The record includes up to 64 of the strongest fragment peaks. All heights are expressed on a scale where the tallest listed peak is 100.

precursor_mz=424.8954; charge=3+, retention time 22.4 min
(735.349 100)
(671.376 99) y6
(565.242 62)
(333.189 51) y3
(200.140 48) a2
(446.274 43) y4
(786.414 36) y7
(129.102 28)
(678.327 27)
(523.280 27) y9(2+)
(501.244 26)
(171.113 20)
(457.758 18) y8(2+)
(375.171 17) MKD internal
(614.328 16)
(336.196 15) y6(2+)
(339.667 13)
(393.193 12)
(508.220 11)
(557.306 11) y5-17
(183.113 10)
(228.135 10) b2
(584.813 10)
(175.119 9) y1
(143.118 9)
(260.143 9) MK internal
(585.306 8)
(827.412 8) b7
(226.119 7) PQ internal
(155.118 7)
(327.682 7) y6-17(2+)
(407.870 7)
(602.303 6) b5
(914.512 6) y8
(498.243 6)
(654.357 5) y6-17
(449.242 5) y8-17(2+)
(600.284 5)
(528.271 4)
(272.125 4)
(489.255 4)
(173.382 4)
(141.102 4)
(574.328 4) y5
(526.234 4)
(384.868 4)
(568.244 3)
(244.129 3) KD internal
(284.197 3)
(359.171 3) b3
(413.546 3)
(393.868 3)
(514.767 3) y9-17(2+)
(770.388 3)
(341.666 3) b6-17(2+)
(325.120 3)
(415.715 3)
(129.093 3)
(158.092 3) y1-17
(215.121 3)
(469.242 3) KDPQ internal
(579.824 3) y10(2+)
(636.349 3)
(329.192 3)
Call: NLMKDPQIGTR (high)
Elemental formula: C53H93N17O17S
Cleavages seen: 9 of 10
From protein: Pyruvate dehydrogenase E1 component (aceE, A0A0D8FY29)
Another precursor seems to contribute: IGLGDAM[Oxidation]R (2+), giving 171.113 [b2], 284.197 [b3], 393.193 [y3], 508.220 [y4], 565.242 [y5], 678.327 [y6], 735.349 [y7]

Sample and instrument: Species: Ferrimicrobium acidiphilum DSM 19497. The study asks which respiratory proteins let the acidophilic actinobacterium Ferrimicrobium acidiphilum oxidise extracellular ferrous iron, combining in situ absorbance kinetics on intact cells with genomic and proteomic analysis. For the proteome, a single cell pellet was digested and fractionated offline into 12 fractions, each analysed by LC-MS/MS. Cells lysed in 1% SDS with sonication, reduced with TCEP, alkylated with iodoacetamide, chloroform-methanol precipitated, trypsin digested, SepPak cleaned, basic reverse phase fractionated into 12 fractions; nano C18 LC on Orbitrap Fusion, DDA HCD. Experimental condition: strain: DSM 19497; material: cells. The digest was prepared with trypsin. Peptides were fragmented with HCD and the spectra were recorded on Orbitrap Fusion.